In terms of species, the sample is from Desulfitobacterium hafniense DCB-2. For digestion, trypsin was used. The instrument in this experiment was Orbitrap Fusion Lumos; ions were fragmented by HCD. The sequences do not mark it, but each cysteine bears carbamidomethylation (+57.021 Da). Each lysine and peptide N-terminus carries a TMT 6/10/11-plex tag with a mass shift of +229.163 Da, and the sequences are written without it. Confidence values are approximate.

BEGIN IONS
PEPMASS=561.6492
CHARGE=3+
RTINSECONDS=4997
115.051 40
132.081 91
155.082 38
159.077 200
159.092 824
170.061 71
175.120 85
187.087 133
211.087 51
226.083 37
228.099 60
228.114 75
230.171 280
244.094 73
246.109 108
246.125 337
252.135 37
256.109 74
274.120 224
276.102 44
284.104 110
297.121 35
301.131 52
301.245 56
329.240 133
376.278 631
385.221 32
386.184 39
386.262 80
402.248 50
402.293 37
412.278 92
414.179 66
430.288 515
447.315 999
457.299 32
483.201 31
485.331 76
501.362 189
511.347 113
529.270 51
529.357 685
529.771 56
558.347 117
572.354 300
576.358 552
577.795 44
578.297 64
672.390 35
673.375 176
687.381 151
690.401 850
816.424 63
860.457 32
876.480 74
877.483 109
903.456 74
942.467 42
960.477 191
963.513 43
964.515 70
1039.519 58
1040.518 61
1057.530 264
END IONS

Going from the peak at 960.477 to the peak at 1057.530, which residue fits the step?
The distance between the peaks is 97.053, which fits the residue mass of proline (P), 97.053.

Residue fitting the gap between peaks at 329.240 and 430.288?
The distance between the peaks is 101.048, which fits the residue mass of threonine (T), 101.048.

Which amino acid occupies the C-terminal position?
Arginine (R).

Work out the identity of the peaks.
175.12 -> y1 +R | 402.25 -> y3 +NL | 572.35 -> y5 +GL | 687.38 -> y6 +D | 816.42 -> y7 +E | 903.46 -> y8 +S | 960.48 -> y9 +G | 1057.53 -> y10 +P | 529.27 -> y10^2+ | 577.80 -> y11^2+ +P | 329.24 -> b1 +V | 430.29 -> b2 +T | 529.36 -> b3 +V | 385.22 -> y3-NH3 | 942.47 -> y9-H2O | 1039.52 -> y10-H2O | 412.28 -> b2-H2O | 511.35 -> b3-H2O | 301.25 -> a1 | 402.29 -> a2 | 501.36 -> a3 | 252.14 -> internal PPG | 230.17 -> tag ion | 529.77 -> y10^2+ isotope | 1040.52 -> y10-H2O isotope

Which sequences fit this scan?
VTVPPGSEDGLNLR
Confidence: 99%
Could also be: none close

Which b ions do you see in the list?
b1, b2 and b3.

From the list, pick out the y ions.
y1, y3, y5, y6, y7, y8, y9, y10 and y11.

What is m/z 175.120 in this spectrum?
m/z 175.120: y1, the last residue (R), charge 1+.

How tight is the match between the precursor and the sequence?
The m/z should be 561.6473 in theory, so the error is +3.3 ppm.